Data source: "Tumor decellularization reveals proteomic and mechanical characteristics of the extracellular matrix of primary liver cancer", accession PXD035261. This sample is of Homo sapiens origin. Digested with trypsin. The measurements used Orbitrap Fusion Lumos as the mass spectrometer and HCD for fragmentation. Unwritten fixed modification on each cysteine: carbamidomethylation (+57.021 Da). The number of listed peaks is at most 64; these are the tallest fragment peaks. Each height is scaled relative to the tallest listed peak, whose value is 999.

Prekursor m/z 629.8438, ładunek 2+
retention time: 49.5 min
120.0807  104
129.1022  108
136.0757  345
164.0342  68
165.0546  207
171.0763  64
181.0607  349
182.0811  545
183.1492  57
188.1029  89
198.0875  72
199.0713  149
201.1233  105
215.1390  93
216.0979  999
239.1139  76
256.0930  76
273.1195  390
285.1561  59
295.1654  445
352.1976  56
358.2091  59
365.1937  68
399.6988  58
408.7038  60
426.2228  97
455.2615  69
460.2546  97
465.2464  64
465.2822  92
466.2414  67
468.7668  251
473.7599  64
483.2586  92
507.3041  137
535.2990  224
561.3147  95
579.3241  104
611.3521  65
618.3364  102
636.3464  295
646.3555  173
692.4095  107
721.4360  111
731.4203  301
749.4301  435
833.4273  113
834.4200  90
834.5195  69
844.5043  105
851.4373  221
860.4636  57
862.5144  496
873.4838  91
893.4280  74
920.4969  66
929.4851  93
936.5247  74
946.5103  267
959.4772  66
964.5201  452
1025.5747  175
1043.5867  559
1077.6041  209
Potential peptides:
- SQGLNLHTLLY (prob. 99%)
Modified residues: none; Formula: C57H91N15O17; Precursor mass error: +1.0 ppm; Share of listed intensity explained: 55%; Bonds covered: 7 of 10; Protein match: Basement membrane-specific heparan sulfate proteoglycan core protein (HSPG2, P98160); Position in protein: 4043-4053; Organism: Homo sapiens
Fragment assignments:
120.0807  104 (?)
129.1022  108 (?)
136.0757  345 (Imm-Y)
164.0342  68 (?)
165.0546  207 (?)
171.0763  64 (?)
181.0607  349 (?)
182.0811  545 (y1)
183.1492  57 (?)
188.1029  89 (a2)
198.0875  72 (b2-18)
199.0713  149 (b2-17)
201.1233  105 (?)
215.1390  93 (int(TL))
216.0979  999 (b2)
239.1139  76 (int(HT))
256.0930  76 (b3-17)
273.1195  390 (b3)
285.1561  59 (int(GLN))
295.1654  445 (y2)
352.1976  56 (int(LHT))
358.2091  59 (?)
365.1937  68 (int(NLH))
399.6988  58 (?)
408.7038  60 (?)
426.2228  97 (b8^2)
455.2615  69 (?)
460.2546  97 (?)
465.2464  64 (?)
465.2822  92 (int(LHTL))
466.2414  67 (int(NLHT))
468.7668  251 (?)
473.7599  64 (b9-18^2)
483.2586  92 (?)
507.3041  137 (?)
535.2990  224 (?)
561.3147  95 (?)
579.3241  104 (?)
611.3521  65 (?)
618.3364  102 (?)
636.3464  295 (?)
646.3555  173 (y5)
692.4095  107 (?)
721.4360  111 (?)
731.4203  301 (?)
749.4301  435 (?)
833.4273  113 (b8-18)
834.4200  90 (?)
834.5195  69 (?)
844.5043  105 (?)
851.4373  221 (b8)
860.4636  57 (?)
862.5144  496 (?)
873.4838  91 (y7)
893.4280  74 (?)
920.4969  66 (?)
929.4851  93 (?)
936.5247  74 (a9)
946.5103  267 (b9-18)
959.4772  66 (?)
964.5201  452 (b9)
1025.5747  175 (y9-18)
1043.5867  559 (y9)
1077.6041  209 (b10)